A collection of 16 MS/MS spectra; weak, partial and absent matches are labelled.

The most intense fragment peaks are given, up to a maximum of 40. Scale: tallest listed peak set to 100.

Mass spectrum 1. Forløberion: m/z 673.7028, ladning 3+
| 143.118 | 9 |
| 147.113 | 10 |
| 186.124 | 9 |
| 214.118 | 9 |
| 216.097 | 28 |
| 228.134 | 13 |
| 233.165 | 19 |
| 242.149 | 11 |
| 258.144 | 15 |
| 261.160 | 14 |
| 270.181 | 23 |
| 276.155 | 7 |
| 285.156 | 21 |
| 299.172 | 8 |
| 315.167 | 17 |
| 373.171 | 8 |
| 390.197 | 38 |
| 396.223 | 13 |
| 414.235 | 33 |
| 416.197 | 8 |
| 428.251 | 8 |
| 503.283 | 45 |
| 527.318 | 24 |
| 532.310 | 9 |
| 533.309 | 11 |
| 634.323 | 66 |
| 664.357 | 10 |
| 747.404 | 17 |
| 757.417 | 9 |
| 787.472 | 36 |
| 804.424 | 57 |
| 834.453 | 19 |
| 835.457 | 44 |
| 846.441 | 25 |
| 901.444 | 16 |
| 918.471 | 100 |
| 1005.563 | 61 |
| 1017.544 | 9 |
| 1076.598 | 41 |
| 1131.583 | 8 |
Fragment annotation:
- 918.471: y8
- 634.323: y5
- 804.424: y7
- 503.283: y4
- 390.197: y3
- 787.472: b7
- 414.235: b4
- 216.097: TN internal
- 527.318: b5
- 285.156: NGL internal
- 233.165: IF-CO internal
- 315.167: b3
- 747.404: y6
- 901.444: y8-NH3
- 258.144: y2-H2O
- 261.160: IF internal
- 396.223: b4-H2O
- 228.134: LN internal
- 664.357: y12-H2O++
- 147.113: y1
- 214.118: NV internal
- 186.124: NV-CO internal
- 1017.544: y9
- 373.171: y3-NH3
- 416.197: NGLM internal
- 1131.583: y10
- 428.251: ITNV internal
- 276.155: y2
Call: ADKVIFITNVNGLMLNEK
Confidence: firm
Intensity explained: 71%
Source protein: Putative [LysW]-aminoadipate/[LysW]-glutamate kinase (argB, A0A060HQX8)
Precursor neutral mass: 2018.087 Da
Order not fixed by the main ion series: A1-K3, F6-I7

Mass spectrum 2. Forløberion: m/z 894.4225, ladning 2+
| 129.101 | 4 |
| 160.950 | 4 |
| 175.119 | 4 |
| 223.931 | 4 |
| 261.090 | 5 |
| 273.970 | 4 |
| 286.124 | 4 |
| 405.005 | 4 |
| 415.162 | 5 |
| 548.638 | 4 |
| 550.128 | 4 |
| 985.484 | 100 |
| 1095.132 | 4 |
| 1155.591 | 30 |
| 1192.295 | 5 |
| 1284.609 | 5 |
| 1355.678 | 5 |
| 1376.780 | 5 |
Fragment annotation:
- 985.484: y8
- 1155.591: y10
- 261.090: b2
- 1355.678: y12
- 415.162: b4-H2O
- 175.119: y1
Call: EMATAEGLPNHYEAVR
Confidence: good
Intensity explained: 74%
Source protein: Histidinol dehydrogenase (hisD, A0A060HU31)
Precursor neutral mass: 1786.830 Da
Order not fixed by the main ion series: E1-M2, A3-T4, A5-E6, G7-L8, P9-V15

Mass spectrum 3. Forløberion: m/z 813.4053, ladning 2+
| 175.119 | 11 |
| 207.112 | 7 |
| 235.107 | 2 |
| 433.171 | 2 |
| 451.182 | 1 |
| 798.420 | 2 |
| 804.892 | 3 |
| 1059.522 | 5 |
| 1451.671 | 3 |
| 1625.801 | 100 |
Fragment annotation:
- 1625.801: p
- 175.119: y1
- 207.112: a2
- 1059.522: y9-NH3
- 804.892: p-NH3++
- 1451.671: b13
- 235.107: b2
- 433.171: b4-H2O
- 798.420: y7-NH3
- 451.182: b4
Call: SFSEVNFANGRLER
Confidence: tentative
Precursor neutral mass: 1624.796 Da

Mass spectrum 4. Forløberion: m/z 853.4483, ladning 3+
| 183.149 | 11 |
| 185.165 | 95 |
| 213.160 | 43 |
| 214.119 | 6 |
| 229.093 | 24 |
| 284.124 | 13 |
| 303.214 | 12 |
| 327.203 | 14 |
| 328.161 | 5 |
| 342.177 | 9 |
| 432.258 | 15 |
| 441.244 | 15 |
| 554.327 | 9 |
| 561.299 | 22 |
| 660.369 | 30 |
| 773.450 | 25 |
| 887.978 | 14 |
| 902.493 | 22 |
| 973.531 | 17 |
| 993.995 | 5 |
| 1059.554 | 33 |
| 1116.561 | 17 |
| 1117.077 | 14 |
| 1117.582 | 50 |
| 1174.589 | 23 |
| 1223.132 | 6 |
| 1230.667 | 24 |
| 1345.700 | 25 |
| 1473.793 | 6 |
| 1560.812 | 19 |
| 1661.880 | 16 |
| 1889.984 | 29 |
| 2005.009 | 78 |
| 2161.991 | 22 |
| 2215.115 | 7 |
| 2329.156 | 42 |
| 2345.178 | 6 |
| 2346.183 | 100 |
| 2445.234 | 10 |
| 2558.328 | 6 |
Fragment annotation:
- 2346.183: y21
- 185.165: a2
- 2005.009: y18
- 1117.582: y10
- 213.160: b2
- 2329.156: y21-NH3
- 1059.554: y19++
- 660.369: y5
- 1889.984: y17
- 773.450: y6
- 1345.700: y12
- 1230.667: y11
- 229.093: NN internal
- 561.299: y4
- 902.493: y7
- 1560.812: y14
- 1116.561: y20++
- 973.531: y8
- 1661.880: y15
- 441.244: b4
- 432.258: y3
- 887.978: y16++
- 327.203: b3
- 303.214: y2
- 2445.234: y22
- 342.177: NNL internal
- 554.327: b5
- 2215.115: y20-NH3
- 2558.328: p
- 1473.793: y13
- 214.119: VN internal
- 1223.132: y22++
- 993.995: y18-H2O++
- 328.161: VNN internal
Call: IVNNLDDLTSKDLGSAELVEERK
Confidence: firm
Intensity explained: 90%
Precursor neutral mass: 2557.323 Da
Order not fixed by the main ion series: G14-S15, R22-K23

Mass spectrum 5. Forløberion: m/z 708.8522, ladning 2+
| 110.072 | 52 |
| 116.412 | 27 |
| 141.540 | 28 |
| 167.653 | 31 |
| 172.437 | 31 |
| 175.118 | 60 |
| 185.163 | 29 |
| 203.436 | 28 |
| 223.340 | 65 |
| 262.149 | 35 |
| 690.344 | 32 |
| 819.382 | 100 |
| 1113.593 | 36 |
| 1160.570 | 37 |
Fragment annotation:
- 819.382: y7
- 175.118: y1
- 1160.570: y10
- 690.344: y6
Call: QQLEVEAVETDR
Confidence: good
Intensity explained: 39%
Source protein: Prefoldin subunit beta (pfdB, A0A060HM00)
Precursor neutral mass: 1415.690 Da
Order not fixed by the main ion series: L3-V5, A7-D11

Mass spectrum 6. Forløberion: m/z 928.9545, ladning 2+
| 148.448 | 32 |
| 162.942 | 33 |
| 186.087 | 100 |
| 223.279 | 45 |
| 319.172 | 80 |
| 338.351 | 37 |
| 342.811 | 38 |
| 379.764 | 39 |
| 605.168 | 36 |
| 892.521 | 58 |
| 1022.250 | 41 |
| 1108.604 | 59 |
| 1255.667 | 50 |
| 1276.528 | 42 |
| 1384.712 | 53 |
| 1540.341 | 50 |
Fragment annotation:
- 186.087: b2
- 319.172: y3
- 1108.604: y10
- 892.521: y8
- 1384.712: y12
- 1255.667: y11
Call: NATDAEFSEFLSLLSGR
Confidence: good
Intensity explained: 51%
Source protein: Uncharacterized protein (NVIE_030190, A0A060HV58)
Precursor neutral mass: 1855.894 Da
Order not fixed by the main ion series: N1-A2, T3-A5, S8-E9, F10-L14, S15-R17

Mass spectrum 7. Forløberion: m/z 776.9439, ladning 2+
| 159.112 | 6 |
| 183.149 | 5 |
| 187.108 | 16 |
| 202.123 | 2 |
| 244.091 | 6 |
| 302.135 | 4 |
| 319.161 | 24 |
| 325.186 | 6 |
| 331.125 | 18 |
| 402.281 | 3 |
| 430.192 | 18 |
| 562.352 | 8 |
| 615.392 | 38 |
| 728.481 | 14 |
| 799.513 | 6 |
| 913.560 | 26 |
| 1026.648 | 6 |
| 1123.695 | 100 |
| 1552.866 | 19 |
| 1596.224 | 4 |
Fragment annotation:
- 1123.695: y11
- 615.392: y6
- 913.560: y9
- 331.125: SDQ internal
- 430.192: b4
- 187.108: b2
- 728.481: y7
- 562.352: y11++
- 1026.648: y10
- 325.186: PIN internal
- 244.091: DQ internal
- 799.513: y8
- 159.112: a2
- 302.135: b3
- 402.281: y3
Call: VSDQPINAIGGVRVK
Confidence: firm
Intensity explained: 84%
Source protein: A-type ATP synthase subunit E (atpE, A0A060HIZ5)
Precursor neutral mass: 1551.873 Da
Order not fixed by the main ion series: V1-S2, G10-V12, R13-K15

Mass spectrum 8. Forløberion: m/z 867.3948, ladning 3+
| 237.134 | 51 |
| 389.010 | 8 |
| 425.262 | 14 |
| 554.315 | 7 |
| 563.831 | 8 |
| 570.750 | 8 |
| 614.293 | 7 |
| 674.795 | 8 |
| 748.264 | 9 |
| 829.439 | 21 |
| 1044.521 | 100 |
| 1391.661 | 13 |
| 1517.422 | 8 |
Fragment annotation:
- 1044.521: y8
- 237.134: b2
- 829.439: y6
- 425.262: y3
Call: VHNSGHYTNEAC(+57.02)SVSQFEQHLR
Confidence: tentative
Precursor neutral mass: 2599.163 Da

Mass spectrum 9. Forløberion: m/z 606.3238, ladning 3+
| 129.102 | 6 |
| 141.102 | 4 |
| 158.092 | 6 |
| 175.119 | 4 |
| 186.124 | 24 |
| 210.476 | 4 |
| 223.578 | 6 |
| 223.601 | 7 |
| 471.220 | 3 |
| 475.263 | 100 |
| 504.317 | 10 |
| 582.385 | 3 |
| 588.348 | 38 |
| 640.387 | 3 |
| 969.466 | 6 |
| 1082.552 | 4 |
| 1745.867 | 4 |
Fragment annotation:
- 475.263: y5
- 588.348: y6
- 158.092: y1-NH3
- 969.466: b11
- 1082.552: b12
- 175.119: y1
Call: GGIGDVINGADLFIGVSGR
Confidence: good
Intensity explained: 68%
Source protein: NAD(P)-dependent malic enzyme (ytsJ, A0A060HL99)
Precursor neutral mass: 1815.950 Da
Order not fixed by the main ion series: G1-D11, G15-G18

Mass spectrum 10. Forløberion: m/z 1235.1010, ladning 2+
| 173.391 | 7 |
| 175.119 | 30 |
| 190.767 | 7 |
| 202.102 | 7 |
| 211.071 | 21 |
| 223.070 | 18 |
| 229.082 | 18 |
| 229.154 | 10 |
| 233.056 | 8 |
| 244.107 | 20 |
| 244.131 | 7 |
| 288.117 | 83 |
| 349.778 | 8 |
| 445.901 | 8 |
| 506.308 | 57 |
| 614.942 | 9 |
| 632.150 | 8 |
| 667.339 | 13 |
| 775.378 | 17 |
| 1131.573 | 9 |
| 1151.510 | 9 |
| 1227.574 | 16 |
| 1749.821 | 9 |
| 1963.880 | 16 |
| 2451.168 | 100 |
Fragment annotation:
- 506.308: y4
- 175.119: y1
- 244.107: b2
- 775.378: y13++
- 1963.880: b17
- 667.339: y11++
- 1131.573: y9-NH3
Call: GWLSLFSESENAGNRWEFLAR
Confidence: good
Intensity explained: 31%
Source protein: Ammonia monooxygenase subunit B (amoB, A0A060HVN7)
Precursor neutral mass: 2468.187 Da
Order not fixed by the main ion series: G1-W2, L3-E8, S9-E10, N11-E17, F18-A20

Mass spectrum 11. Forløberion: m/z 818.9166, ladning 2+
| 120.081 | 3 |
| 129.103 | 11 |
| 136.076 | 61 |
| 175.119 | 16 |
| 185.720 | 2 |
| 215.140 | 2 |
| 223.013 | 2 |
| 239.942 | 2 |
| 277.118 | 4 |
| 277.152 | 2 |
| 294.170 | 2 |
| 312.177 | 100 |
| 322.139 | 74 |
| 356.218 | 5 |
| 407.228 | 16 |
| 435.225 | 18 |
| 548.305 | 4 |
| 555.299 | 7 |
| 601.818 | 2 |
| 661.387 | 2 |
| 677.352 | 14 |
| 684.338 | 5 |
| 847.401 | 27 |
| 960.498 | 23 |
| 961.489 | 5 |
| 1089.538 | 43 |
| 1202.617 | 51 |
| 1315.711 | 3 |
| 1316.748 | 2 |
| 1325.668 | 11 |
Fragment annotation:
- 312.177: y2
- 322.139: b3
- 136.076: immonium Y
- 1202.617: y9
- 1089.538: y8
- 847.401: y6
- 960.498: y7
- 435.225: b4
- 407.228: a4
- 175.119: y1
- 677.352: b6
- 1325.668: b11
- 555.299: y4
- 356.218: ILE internal
- 684.338: y5
- 548.305: b5
- 1315.711: y10
- 601.818: y9++
- 294.170: y2-H2O
Call: TGYILEIYEKDHR
Confidence: firm
Intensity explained: 93%
Source protein: Uncharacterized protein (NVIE_008290, A0A060HPB3)
Precursor neutral mass: 1635.819 Da
Order not fixed by the main ion series: T1-Y3, K10-D11

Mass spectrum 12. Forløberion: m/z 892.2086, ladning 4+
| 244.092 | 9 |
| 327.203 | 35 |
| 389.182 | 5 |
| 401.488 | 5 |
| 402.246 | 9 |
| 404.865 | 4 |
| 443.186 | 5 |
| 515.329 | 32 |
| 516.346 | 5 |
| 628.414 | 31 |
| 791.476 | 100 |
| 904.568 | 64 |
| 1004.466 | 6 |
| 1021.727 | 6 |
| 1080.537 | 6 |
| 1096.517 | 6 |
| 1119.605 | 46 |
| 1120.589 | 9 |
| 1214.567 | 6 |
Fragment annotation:
- 791.476: y6
- 904.568: y7
- 327.203: LVN internal
- 515.329: y4
- 628.414: y5
- 402.246: y3
- 244.092: b2
Call: NEYDFYRPFGKETPLVNGGYSNLLYLIQVR
Confidence: tentative
Precursor neutral mass: 3564.805 Da

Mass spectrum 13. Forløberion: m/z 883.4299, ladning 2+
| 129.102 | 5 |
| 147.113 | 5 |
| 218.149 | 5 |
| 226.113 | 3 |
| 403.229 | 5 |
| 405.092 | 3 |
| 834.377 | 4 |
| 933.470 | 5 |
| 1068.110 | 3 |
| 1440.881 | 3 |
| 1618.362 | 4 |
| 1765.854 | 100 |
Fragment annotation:
- 1765.854: p
- 129.102: y1-H2O
- 403.229: y4
- 218.149: y2
- 147.113: y1
- 834.377: b8
Call: (-17.03)-QAEAEGHKVMEVANAAK
Confidence: good
Intensity explained: 85%
Source protein: Ketol-acid reductoisomerase (NADP(+)) (ilvC, A0A060HPS6)
Precursor neutral mass: 1764.845 Da
Order not fixed by the main ion series: Q1-K8, V9-A13, N14-A15

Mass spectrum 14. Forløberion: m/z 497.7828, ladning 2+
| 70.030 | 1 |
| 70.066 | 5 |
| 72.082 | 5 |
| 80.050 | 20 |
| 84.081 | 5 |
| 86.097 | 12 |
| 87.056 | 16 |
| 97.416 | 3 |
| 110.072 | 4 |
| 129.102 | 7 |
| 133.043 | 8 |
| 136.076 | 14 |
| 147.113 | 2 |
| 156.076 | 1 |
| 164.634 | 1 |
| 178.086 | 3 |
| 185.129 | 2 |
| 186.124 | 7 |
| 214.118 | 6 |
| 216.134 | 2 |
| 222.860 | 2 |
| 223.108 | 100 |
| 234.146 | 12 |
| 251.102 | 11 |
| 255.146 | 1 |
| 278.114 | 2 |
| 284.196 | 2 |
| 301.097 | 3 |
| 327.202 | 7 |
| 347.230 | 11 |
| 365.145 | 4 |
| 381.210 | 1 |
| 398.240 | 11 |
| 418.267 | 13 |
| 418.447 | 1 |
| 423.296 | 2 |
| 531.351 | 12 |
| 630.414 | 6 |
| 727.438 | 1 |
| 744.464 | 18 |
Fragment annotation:
- 223.108: a2
- 744.464: y7
- 87.056: immonium N
- 136.076: immonium Y
- 418.267: y4
- 234.146: y2
- 86.097: immonium L/I
- 531.351: y5
- 398.240: NVIA internal
- 251.102: b2
- 347.230: y3
- 129.102: y1-H2O
- 327.202: NVI internal
- 186.124: NV-CO internal
- 214.118: NV internal
- 630.414: y6
- 72.082: immonium V
- 84.081: immonium K-NH3
- 365.145: b3
- 278.114: YN internal
- 284.196: VIA internal
- 216.134: y2-H2O
- 147.113: y1
- 185.129: IA internal
- 727.438: y7-NH3
Call: SYNVIALSK
Confidence: firm
Intensity explained: 84%
Source protein: Large ribosomal subunit protein uL10 (rpl10p, A0A060HH77)
Precursor neutral mass: 993.551 Da
Order not fixed by the main ion series: S1-Y2

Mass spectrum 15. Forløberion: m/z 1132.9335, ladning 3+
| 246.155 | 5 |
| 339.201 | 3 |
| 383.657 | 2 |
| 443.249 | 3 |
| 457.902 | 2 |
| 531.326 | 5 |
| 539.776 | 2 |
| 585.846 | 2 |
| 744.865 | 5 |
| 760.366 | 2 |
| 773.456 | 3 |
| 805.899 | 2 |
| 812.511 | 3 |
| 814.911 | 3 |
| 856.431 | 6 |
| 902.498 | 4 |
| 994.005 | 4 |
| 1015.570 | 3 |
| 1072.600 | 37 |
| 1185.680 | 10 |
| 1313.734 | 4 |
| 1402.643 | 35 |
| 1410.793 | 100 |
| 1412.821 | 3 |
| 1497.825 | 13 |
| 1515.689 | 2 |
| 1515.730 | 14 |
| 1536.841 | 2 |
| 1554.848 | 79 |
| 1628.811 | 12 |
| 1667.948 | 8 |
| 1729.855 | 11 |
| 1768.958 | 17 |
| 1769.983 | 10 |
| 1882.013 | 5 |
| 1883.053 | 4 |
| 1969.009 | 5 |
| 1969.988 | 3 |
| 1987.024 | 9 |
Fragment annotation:
- 1410.793: y13
- 1554.848: y15
- 1072.600: y10
- 1402.643: b13
- 1768.958: y17
- 1515.730: b14
- 1497.825: y14
- 1628.811: b15
- 1729.855: b16
- 1185.680: y11
- 1987.024: b19
- 1667.948: y16
- 856.431: b16-H2O++
- 1969.009: b19-H2O
- 246.155: y2
- 531.326: y5
- 1313.734: y12
- 994.005: b19++
- 902.498: y8
- 773.456: y7
- 339.201: PQL internal
- 814.911: b15++
- 443.249: DIIT internal
- 1969.988: b19-NH3
- 1015.570: y9
- 1536.841: y15-H2O
- 805.899: b15-H2O++
Call: KVRDELSTADDGDIITLGSPQLGLEELATLAR
Confidence: good
Intensity explained: 91%
Source protein: Phosphomevalonate dehydratase large subunit (NVIE_012770, A0A060HQS0)
Precursor neutral mass: 3395.779 Da
Order not fixed by the main ion series: K1-D13, E26-L27, A28-L30, A31-R32

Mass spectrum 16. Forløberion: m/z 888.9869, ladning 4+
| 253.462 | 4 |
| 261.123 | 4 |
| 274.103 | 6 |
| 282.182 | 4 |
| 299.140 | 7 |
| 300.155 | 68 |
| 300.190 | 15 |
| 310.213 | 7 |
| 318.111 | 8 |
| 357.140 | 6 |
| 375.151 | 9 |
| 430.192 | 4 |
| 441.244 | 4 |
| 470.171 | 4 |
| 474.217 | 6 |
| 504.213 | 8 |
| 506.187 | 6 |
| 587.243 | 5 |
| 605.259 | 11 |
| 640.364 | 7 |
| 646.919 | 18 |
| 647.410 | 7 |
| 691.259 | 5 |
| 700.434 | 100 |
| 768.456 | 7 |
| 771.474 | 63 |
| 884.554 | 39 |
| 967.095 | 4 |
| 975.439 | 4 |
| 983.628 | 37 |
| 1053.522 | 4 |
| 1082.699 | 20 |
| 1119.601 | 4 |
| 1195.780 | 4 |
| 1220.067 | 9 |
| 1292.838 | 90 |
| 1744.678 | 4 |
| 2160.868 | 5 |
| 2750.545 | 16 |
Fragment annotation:
- 700.434: y6
- 1292.838: y12
- 771.474: y7
- 884.554: y8
- 983.628: y9
- 1082.699: y10
- 646.919: y12++
- 2750.545: y25
- 300.190: b3
- 375.151: TSGE internal
- 318.111: GEM internal
- 310.213: PIV internal
- 640.364: PVSKDI internal
- 274.103: SGE internal
- 441.244: PSQK internal
- 1195.780: y11
- 282.182: b3-H2O
Call: VVTSGEMVSEDEMVKPVSKDIPIVVLAPSQKLK
Confidence: good
Intensity explained: 71%
Source protein: DNA-directed RNA polymerase subunit Rpo3 (rpoD, A0A060HFP5)
Precursor neutral mass: 3551.918 Da
Order not fixed by the main ion series: V1-T3, S4-V8, S9-I21, P28-K33

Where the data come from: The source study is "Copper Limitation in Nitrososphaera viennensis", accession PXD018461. Derived from Nitrososphaera viennensis EN76. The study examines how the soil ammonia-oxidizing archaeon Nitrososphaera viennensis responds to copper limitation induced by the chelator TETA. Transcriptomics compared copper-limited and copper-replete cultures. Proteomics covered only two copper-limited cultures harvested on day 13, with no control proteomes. Cleavage enzyme: trypsin. Analysis was carried out on Q Exactive Plus. Processing: isotope clusters collapsed and converted to charge 1; other peaks left as measured.